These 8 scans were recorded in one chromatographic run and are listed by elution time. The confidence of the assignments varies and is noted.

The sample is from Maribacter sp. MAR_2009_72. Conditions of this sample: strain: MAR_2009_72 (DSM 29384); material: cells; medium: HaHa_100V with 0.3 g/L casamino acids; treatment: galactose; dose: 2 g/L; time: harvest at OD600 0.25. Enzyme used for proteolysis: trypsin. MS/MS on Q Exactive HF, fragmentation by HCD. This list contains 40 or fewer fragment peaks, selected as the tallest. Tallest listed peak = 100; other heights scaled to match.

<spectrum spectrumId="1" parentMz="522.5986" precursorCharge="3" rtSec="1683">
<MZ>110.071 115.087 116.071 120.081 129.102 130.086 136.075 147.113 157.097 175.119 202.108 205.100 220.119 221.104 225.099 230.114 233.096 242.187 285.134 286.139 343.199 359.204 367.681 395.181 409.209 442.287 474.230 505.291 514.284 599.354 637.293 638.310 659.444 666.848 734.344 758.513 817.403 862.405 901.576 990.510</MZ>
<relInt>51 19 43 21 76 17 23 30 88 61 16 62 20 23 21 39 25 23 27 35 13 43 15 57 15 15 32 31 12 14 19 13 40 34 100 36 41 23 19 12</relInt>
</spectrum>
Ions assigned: 175.119 y1+; 359.204 y3+; 474.230 y4+; 637.293 y5+; 734.344 y6+; 367.681 y6++; 862.405 y7+; 666.848 y11++; 233.096 b2+; 638.310 b11-H2O++; 205.100 a2+; 343.199 TQL internal; 136.075 immonium Y
First choice: TMTQLKQPYDSPR isolated at M+1, firm
Modified residues: none; Calculated mass: 1563.7715 Da; Explained intensity: 36%; Backbone bonds with an ion: 7 of 12; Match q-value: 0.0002; Precursor neutral mass: 1564.774 Da (M+1 peak); Order not shown by the fragments: T1-M2, T3-K6, S11-P12

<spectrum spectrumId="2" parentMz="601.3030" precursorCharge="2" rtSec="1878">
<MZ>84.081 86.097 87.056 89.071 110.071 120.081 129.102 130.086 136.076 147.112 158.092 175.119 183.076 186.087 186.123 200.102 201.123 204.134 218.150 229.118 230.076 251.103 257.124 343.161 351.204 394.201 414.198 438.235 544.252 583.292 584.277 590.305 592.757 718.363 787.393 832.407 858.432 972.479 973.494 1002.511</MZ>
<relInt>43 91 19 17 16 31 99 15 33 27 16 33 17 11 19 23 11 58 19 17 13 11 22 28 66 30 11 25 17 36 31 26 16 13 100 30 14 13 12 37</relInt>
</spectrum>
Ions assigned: 175.119 y1+; 590.305 y5+; 718.363 y6+; 832.407 y7+; 1002.511 y9+; 200.102 b2+; 257.124 b3+; 158.092 y1-NH3+; 183.076 b2-NH3+; 86.097 immonium L/I; 87.056 immonium N
First choice: AQGLNQGLNMR, good
Modified residues: none; Calculated mass: 1200.6033 Da; Explained intensity: 28%; Backbone bonds with an ion: 6 of 10; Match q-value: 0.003; Precursor neutral mass: 1200.591 Da; Order not shown by the fragments: A1-Q2, G7-M10

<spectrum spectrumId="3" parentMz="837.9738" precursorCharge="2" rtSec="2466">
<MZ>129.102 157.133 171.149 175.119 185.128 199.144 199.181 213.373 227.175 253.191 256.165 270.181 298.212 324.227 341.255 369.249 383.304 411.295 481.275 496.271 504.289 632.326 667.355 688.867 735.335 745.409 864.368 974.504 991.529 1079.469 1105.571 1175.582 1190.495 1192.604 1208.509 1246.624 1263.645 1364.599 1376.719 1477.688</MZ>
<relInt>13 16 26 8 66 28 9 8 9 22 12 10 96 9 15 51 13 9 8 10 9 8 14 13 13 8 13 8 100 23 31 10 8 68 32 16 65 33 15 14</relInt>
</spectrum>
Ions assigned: 175.119 y1+; 504.289 y4+; 667.355 y5+; 991.529 y8+; 496.271 y8++; 1105.571 y9+; 1192.604 y10+; 1263.645 y11+; 632.326 y11++; 1376.719 y12+; 688.867 y12++; 745.409 y13++; 185.128 b2+; 298.212 b3+; 411.295 b4+; 974.504 y8-NH3+; 1175.582 y10-NH3+; 1246.624 y11-NH3+; 157.133 a2+; 383.304 a4+; 199.181 LL-CO internal; 227.175 LL internal; 369.249 ALLA internal
First choice: IALLASNPNLYSNKR isolated at M+1, firm
Modified residues: none; Calculated mass: 1672.9261 Da; Explained intensity: 69%; Backbone bonds with an ion: 9 of 14; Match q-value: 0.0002; Precursor neutral mass: 1673.933 Da (M+1 peak); Order not shown by the fragments: I1-A2, P8-L10, S12-K14

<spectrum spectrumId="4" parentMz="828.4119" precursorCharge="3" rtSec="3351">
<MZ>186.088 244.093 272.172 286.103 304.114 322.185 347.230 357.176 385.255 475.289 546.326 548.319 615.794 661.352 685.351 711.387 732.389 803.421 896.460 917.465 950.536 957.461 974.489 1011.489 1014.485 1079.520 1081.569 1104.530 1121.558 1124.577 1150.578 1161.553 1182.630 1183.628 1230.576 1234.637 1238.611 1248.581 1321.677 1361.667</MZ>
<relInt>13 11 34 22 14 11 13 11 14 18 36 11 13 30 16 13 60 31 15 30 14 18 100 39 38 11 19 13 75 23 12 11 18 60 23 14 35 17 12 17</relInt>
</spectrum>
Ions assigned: 347.230 y3+; 475.289 y5+; 546.326 y6+; 661.352 y7+; 732.389 y8+; 803.421 y9+; 917.465 y10+; 974.489 y11+; 1121.558 y12+; 1234.637 y13+; 1321.677 y14+; 685.351 b6+; 1014.485 b10+; 1161.553 b11+; 1248.581 b12+; 1361.667 b13+; 957.461 y11-NH3+; 1104.530 y12-NH3+; 1230.576 b12-H2O+; 615.794 b12-H2O++; 186.088 GQ internal; 244.093 QD internal; 357.176 LQD internal
First choice: KELQDAGSGQFSLFGNAADAGATVK isolated at M+1, firm
Modified residues: none; Calculated mass: 2481.2136 Da; Explained intensity: 63%; Backbone bonds with an ion: 13 of 24; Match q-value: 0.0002; Precursor neutral mass: 2482.214 Da (M+1 peak); Order not shown by the fragments: K1-A6, G7-Q10, G21-A22, T23-K25

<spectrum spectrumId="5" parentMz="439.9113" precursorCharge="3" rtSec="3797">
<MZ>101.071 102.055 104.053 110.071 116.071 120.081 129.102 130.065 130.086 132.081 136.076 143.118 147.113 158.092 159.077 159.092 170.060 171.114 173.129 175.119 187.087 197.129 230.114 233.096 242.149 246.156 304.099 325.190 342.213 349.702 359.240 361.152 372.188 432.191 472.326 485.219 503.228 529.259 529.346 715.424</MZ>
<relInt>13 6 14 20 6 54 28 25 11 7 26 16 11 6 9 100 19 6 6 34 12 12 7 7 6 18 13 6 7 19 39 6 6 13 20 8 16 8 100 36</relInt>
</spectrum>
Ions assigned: 175.119 y1+; 246.156 y2+; 359.240 y3+; 472.326 y4+; 529.346 y5+; 715.424 y6+; 233.096 b2+; 361.152 b3+; 432.191 b4+; 503.228 b5+; 158.092 y1-NH3+; 342.213 y3-NH3+; 349.702 y6-NH3++; 485.219 b5-H2O+; 143.118 AV-CO internal; 171.114 AV internal; 230.114 TQ internal; 242.149 AAV internal; 372.188 TQAA internal; 101.071 immonium Q; 104.053 immonium M; 159.092 immonium W
First choice: MTQAAVWGLLAR isolated at M+1, firm
Modified residues: none; Calculated mass: 1315.7071 Da; Explained intensity: 64%; Backbone bonds with an ion: 10 of 11; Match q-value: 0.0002; Precursor neutral mass: 1316.712 Da (M+1 peak); Order not shown by the fragments: M1-T2

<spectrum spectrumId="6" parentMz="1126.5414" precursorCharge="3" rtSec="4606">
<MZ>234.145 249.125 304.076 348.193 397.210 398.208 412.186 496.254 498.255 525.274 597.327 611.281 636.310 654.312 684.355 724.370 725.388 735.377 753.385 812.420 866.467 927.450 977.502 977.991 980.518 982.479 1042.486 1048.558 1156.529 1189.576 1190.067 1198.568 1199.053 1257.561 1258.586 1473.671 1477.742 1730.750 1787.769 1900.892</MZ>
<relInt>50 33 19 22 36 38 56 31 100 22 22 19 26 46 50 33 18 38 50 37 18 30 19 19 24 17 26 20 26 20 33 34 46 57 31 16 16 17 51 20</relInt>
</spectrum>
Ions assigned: 234.145 y2+; 397.210 y3+; 498.255 y4+; 597.327 y5+; 684.355 y6+; 812.420 y8+; 927.450 y9+; 1042.486 y10+; 1156.529 y11+; 1257.561 y12+; 1730.750 y17+; 1787.769 y18+; 1198.568 y24++; 249.125 b2+; 412.186 b3+; 525.274 b4+; 654.312 b5+; 753.385 b6+; 866.467 b7+; 636.310 b5-H2O+; 735.377 b6-H2O+; 1189.576 b10-NH3+; 725.388 a6+; 496.254 PQGNV internal
First choice: TFYLEVLDPQGNVLGGSNSQTNDN(+0.98)GASVTYSK isolated at M+1, good
Modified residues: deamidation on N24; Calculated mass: 3375.5743 Da; Explained intensity: 70%; Backbone bonds with an ion: 19 of 31; Precursor neutral mass: 3376.602 Da (M+1 peak); Order not shown by the fragments: T1-F2, P9-L14, G16-Q20, G25-A26, S31-K32

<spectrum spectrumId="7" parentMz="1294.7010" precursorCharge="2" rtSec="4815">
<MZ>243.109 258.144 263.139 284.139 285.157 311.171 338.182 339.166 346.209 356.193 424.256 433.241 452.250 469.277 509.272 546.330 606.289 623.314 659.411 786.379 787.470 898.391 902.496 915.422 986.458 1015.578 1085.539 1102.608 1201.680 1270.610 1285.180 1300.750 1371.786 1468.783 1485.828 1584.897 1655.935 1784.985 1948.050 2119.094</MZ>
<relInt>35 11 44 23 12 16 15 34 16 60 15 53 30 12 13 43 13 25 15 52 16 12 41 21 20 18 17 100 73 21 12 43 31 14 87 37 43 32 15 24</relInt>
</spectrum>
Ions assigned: 346.209 y3+; 433.241 y4+; 546.330 y5+; 659.411 y6+; 787.470 y7+; 902.496 y8+; 1015.578 y9+; 1102.608 y10+; 1201.680 y11+; 1300.750 y12+; 1371.786 y13+; 1485.828 y14+; 1584.897 y15+; 1655.935 y16+; 1784.985 y17+; 1948.050 y18+; 2119.094 y20+; 243.109 b2+; 356.193 b3+; 469.277 b4+; 258.144 y2-NH3+; 338.182 b3-H2O+; 339.166 b3-NH3+; 452.250 b4-NH3+; 509.272 b5-NH3+; 623.314 b6-NH3+; 786.379 b7-NH3+; 915.422 b8-NH3+; 986.458 b9-NH3+; 1270.610 b12-NH3+; 1285.180 parent-H2O++; 285.157 LGN internal
First choice: QNLLGNYEAVNAVVSIDQILSAQK isolated at M+1, firm
Modified residues: none; Calculated mass: 2586.3653 Da; Explained intensity: 87%; Backbone bonds with an ion: 19 of 23; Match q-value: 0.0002; Precursor neutral mass: 2587.387 Da (M+1 peak); Order not shown by the fragments: Q1-N2, G5-N6, A22-K24

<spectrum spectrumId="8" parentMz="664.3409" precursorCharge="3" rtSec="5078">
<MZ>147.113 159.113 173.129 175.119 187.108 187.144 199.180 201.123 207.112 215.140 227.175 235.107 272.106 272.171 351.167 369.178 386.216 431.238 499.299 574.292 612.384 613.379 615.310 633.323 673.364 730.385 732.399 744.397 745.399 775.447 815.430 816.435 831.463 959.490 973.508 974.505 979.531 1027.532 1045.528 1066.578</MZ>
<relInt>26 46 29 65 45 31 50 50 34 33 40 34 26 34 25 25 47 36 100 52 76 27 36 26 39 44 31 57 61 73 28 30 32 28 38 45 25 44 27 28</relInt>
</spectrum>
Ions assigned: 147.113 y1+; 187.108 y3++; 959.490 y9+
First choice: WKNSWDTIWGGTKGPEK isolated at M+1, speculative; alternatively EEM(+15.99)KVKVGAGDEVIPMSR, speculative
Different peptides fit this precursor.
Precursor neutral mass: 1990.001 Da (M+1 peak)